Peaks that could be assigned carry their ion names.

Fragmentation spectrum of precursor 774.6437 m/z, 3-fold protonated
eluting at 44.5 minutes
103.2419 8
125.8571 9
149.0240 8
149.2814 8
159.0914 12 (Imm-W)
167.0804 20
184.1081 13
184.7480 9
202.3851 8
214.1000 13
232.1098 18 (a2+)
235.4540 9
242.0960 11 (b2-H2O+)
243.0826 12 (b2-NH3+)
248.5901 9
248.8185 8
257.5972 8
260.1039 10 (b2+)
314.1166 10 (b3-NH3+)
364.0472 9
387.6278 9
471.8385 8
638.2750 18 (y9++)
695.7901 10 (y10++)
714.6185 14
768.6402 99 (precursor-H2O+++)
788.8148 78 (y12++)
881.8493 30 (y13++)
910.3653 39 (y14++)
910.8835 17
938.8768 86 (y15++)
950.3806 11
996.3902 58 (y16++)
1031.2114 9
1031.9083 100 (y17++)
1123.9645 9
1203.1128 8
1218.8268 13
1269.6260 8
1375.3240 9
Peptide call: QMADGGWGEDFESC(cam)EERRY, probability 0.90
Modified residues: carbamidomethylation on C14
Calculated mass: 2320.9113 Da
Mass error: -0.9 ppm
Protein match: Lanosterol synthase (LSS, P48449)
Position in protein: 623-641
Residues the ladder does not order: Q1-M2, G8-E9, F11-Y19

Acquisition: Origin (species): Homo sapiens. Fragmentation type: HCD.